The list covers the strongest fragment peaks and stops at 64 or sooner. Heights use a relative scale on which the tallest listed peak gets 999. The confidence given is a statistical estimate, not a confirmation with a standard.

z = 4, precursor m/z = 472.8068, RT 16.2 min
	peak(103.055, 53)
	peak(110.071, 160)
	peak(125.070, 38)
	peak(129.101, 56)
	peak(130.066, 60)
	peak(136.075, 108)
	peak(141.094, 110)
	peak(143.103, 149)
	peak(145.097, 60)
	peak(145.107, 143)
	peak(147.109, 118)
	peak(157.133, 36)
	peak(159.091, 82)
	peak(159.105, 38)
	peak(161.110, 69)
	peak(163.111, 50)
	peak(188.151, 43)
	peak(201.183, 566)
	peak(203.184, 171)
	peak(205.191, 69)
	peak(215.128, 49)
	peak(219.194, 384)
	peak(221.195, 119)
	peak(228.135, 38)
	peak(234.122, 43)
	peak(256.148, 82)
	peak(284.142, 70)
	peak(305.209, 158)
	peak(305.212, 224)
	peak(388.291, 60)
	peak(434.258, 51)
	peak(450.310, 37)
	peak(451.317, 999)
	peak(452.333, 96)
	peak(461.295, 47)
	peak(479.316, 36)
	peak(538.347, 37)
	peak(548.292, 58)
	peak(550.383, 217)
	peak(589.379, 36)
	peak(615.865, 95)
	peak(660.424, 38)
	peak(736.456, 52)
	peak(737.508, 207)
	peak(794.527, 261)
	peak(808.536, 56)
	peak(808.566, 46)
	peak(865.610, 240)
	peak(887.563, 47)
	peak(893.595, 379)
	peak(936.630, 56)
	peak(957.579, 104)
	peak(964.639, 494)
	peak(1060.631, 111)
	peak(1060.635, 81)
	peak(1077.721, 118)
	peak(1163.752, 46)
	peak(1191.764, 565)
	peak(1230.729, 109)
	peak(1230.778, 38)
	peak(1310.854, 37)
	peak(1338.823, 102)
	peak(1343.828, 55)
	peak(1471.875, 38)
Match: (+304.21)-K(+304.21)GVAINFVK(+304.21)
Assignment confidence: almost certain, 99%
Modified residues: an iTRAQ 8-plex tag on the N-terminus, an iTRAQ 8-plex tag on K1 and an iTRAQ 8-plex tag on K9
Formula: C67[13C]21H150N21[15N]3O20
Precursor error: -4.9 ppm
Explained intensity: 45%
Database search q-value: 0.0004
Fragment ions: tag ion at 305.212, y1 at 451.317, y2 at 550.383, b1 at 737.508, b2 at 794.527, a3 at 865.610, b3 at 893.595, b4 at 964.639, b5 at 1077.721, b6 at 1191.764, b7 at 1338.823

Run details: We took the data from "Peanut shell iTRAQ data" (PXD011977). The biological source of the sample is Arachis hypogaea. Proteolysis was carried out with trypsin. Instrument used: TripleTOF 5600.